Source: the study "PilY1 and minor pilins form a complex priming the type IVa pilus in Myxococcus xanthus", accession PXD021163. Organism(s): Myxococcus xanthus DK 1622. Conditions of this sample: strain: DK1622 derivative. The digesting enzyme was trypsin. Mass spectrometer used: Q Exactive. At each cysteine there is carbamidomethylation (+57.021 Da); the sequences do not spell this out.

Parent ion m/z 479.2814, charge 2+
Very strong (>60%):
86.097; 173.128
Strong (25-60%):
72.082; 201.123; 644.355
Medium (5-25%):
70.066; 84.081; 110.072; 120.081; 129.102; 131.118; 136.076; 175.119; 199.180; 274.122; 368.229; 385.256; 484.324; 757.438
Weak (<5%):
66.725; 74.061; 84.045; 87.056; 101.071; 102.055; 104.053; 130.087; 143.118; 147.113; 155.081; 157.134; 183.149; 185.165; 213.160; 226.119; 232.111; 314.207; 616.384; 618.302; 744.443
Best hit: SLLCVPLR 0.99
Modifications: only the fixed ones
Calculated mass: 956.5477 Da
Mass error: +0.5 ppm
Backbone bonds with an ion: 5 of 7
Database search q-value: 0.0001
Residues the ladder does not order: S1-L2, P6-L7
Assigned peaks: imm. L/I = 86.097, a(2) = 173.128, y(5) = 644.355, b(2) = 201.123, imm. V = 72.082, y(6) = 757.438, imm. P = 70.066, y(3) = 385.256, y(4) = 484.324, y(1) = 175.119, int(LC) = 274.122, y(3)-NH3 = 368.229, b(3) = 314.207